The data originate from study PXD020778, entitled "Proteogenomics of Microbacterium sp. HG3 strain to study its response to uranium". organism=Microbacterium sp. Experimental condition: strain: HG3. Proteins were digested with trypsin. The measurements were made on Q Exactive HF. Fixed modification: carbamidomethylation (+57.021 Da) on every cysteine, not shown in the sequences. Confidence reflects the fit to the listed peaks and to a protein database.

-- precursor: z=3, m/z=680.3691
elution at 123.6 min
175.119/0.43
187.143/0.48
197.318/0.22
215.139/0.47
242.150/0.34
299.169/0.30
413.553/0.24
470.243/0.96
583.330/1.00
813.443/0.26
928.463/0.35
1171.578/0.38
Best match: LTLQGLLEGSVDMVIGTHR
ID confidence: good
Molecular formula: C88H151N25O28S
Calculated mass: 2038.0881 Da
Precursor mass error: -1.3 ppm
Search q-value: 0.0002
Protein: Transcription-repair-coupling factor (mfd, A0AAD3ZZ97)
Observed mass: 2038.085 Da
Annotated peaks: y1 at 175.119; y4 at 470.243; y5 at 583.330; y7 at 813.443; y8 at 928.463; y11 at 1171.578; b2 at 215.139; a2 at 187.143; int. LQ at 242.150; int. LQG at 299.169